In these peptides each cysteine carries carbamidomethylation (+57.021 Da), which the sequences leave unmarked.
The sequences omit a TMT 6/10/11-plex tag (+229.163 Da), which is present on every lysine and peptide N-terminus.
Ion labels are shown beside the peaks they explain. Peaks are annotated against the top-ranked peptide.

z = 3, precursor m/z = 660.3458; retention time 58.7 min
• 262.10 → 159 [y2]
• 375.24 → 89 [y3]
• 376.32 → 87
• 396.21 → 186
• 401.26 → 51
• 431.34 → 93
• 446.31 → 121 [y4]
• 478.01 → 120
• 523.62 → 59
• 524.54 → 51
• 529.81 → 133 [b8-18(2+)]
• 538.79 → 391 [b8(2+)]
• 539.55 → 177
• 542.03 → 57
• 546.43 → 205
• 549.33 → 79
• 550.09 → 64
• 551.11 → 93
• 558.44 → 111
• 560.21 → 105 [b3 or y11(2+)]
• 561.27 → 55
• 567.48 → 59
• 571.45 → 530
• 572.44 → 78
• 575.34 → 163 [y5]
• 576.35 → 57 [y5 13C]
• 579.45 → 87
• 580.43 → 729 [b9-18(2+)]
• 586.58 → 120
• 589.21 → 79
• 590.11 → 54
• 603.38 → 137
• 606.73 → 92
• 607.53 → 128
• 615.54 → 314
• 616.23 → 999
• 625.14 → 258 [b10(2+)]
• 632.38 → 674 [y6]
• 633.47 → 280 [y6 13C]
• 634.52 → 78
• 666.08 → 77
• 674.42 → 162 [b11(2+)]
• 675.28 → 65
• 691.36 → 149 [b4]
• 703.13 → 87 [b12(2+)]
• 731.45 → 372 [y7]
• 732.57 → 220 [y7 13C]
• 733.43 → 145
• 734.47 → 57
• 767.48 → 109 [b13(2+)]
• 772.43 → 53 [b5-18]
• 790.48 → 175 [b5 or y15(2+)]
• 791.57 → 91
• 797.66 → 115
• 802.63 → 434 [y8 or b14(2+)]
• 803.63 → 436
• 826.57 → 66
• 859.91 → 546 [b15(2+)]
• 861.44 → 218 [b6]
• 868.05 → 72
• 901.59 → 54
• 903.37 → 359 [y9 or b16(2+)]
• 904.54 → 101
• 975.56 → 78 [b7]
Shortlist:
1) AVCMVANTTAVGEALSR (prob. 0.99)
Modified residues: only the fixed ones; Error: -1.2 ppm; Precursor neutral mass: 1978.016 Da; Residues the ladder does not order: A1-M4, V5-A6, T9-A10, S16-R17

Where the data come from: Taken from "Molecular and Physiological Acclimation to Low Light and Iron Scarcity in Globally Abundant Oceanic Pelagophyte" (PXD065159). Species: Pelagomonas calceolata. Sample details: strain: CCMP1756; material: cells; medium: Aquil synthetic seawater; mixed conditions: iron replete, deplete and resupply at high and low light, day and night, plus pooled reference; fraction: 3. The digest was prepared with trypsin. These are CID spectra acquired on LTQ Orbitrap Velos. Fragments were measured at unit resolution, so match them within 0.5 m/z.